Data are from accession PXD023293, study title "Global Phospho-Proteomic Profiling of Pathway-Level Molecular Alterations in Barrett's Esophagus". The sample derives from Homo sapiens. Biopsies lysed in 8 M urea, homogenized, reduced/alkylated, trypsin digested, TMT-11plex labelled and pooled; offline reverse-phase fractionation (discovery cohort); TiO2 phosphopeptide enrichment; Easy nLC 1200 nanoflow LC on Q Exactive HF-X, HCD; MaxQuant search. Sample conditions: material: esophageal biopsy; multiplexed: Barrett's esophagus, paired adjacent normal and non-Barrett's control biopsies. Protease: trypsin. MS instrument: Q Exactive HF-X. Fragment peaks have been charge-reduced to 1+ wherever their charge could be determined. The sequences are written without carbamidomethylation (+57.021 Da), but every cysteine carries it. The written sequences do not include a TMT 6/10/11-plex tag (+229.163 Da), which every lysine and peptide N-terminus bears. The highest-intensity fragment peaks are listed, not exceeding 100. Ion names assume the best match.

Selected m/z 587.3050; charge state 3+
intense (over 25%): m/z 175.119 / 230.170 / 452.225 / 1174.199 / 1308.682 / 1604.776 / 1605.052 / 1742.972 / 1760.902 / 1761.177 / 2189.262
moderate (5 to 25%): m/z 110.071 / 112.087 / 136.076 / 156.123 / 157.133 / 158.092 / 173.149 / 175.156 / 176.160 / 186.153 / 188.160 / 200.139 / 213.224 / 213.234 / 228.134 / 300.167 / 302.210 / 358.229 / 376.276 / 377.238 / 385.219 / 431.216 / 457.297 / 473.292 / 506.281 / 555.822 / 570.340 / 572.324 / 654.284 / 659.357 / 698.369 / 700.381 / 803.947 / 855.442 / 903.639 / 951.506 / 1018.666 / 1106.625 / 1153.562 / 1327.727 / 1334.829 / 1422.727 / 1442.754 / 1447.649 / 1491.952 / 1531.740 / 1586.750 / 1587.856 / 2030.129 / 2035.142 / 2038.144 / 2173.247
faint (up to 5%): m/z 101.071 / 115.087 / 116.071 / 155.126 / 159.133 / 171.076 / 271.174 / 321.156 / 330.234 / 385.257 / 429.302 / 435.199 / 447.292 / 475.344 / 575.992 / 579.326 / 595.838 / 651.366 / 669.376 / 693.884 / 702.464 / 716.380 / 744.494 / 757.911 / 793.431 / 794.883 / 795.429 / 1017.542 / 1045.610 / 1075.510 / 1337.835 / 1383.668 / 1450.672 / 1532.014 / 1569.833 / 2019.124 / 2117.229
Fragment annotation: 175.119 [y1], 452.225 [y3], 654.284 [y5], 1383.668 [y9], 377.238 [b1], 506.281 [b2], 1106.625 [b5], 1308.682 [b7], 1422.727 [b8], 158.092 [y1-NH3], 321.156 [y2-NH3], 435.199 [y3-NH3], 101.071 [imm Q], 112.087 [imm R-NH3], 136.076 [imm Y], 230.170 [cleaved tag]
Sequences that fit:
#1 FEQKDSDNYR (0.99)
Modified residues: only the fixed ones
Chemical formula: C71[13C]8H120N18[15N]2O25
Calculated mass: 1758.8943 Da
Precursor error: -0.6 ppm
Bond coverage: 6 of 9
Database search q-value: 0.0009
Organism: Homo sapiens
Observed mass: 1758.893 Da
Cleavage: one end was not made by the enzyme
Stretches of unproven order: Q3-D5, S6-D7